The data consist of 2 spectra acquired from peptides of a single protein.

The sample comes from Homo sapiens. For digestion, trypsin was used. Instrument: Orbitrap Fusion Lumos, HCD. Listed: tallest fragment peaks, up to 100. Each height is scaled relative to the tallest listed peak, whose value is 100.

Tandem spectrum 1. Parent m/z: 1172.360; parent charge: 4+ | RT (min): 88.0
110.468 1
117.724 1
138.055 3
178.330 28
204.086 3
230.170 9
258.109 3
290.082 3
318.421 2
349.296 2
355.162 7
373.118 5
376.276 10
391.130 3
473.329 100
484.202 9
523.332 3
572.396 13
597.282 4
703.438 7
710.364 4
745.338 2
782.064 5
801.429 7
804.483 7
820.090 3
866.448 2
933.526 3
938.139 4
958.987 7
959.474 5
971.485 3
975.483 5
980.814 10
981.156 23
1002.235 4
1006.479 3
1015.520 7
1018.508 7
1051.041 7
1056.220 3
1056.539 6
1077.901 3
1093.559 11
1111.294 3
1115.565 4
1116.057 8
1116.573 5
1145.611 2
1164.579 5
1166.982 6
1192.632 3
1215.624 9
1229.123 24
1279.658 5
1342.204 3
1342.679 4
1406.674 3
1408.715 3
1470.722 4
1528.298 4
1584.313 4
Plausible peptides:
  (+229.16)-EK(+229.16)EERGEAVDEGEIAENLPEQEILIQSVC(+57.02)ETMVPK(+229.16) (0.99)
Assigned peaks:
- 376.276: y1 +K(+229.16)
- 473.329: y2 +P
- 572.396: y3 +V
- 703.438: y4 +M
- 804.483: y5 +T
- 933.526: y6 +E
- 1093.559: y7 +C(+57.02)
- 1192.632: y8 +V
- 1279.658: y9 +S
- 801.429: b10++
- 958.987: b13++ +EGE
- 1015.520: b14++ +I
- 1051.041: b15++ +A
- 1115.565: b16++ +E
- 782.064: b17+++ +N
- 1229.123: b18++ +L
- 1470.722: b22++
- 980.814: b22+++
- 1018.508: b23+++ +I
- 1056.220: b24+++ +L
- 258.109: int. EQ
- 290.082: int. C(+57.02)E
- 355.162: int. PEQ
- 373.118: int. C(+57.02)ET-H2O
- 391.130: int. C(+57.02)ET
- 484.202: int. PEQE
- 230.170: whole tag
- 981.156: b22+++ isotope
- 1116.057: b16++ isotope

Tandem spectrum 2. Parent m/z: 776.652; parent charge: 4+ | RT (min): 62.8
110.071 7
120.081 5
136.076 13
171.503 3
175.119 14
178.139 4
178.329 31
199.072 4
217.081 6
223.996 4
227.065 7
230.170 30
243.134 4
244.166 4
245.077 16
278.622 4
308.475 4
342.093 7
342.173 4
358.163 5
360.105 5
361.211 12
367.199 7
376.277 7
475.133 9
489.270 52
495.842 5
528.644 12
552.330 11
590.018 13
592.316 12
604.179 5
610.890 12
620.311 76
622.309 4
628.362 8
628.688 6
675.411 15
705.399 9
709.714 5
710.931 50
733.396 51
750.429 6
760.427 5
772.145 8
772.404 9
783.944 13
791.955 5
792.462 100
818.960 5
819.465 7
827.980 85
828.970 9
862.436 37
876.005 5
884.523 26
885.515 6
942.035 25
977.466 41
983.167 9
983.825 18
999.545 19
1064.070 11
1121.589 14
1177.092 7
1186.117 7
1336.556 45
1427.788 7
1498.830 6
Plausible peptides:
  (+229.16)-MQMLEDEDDLAYAETEK(+229.16)K(+229.16)TR (0.99)
Assigned peaks:
- 175.119: y1 +R
- 495.842: y4++ +K(+229.16)K(+229.16)T
- 610.890: y6++ +TE
- 675.411: y7++ +E
- 710.931: y8++ +A
- 792.462: y9++ +Y
- 528.644: y9+++
- 827.980: y10++ +A
- 884.523: y11++ +L
- 590.018: y11+++
- 942.035: y12++ +D
- 628.362: y12+++
- 999.545: y13++ +D
- 1064.070: y14++ +E
- 709.714: y14+++
- 1121.589: y15++ +D
- 1186.117: y16++ +E
- 361.211: b1 +(+229.16)-M
- 489.270: b2 +Q
- 620.311: b3 +M
- 733.396: b4 +L
- 862.436: b5 +E
- 977.466: b6 +D
- 1336.556: b9 +EDD
- 783.944: y9-NH3++
- 819.465: y10-NH3++
- 876.005: y11-NH3++
- 1177.092: y16-H2O++
- 592.316: a3
- 705.399: a4
- 772.145: precursor-H2O++++
- 772.404: precursor-NH3++++
- 217.081: int. ED-CO
- 227.065: int. ED-H2O
- 243.134: int. LE
- 245.077: int. ED
- 342.093: int. DED-H2O
- 358.163: int. LED
- 360.105: int. DED
- 475.133: int. DEDD
- 136.076: imm. Y
- 230.170: whole tag

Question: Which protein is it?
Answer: Cytoplasmic dynein 1 heavy chain 1 (DYNC1H1, Q14204).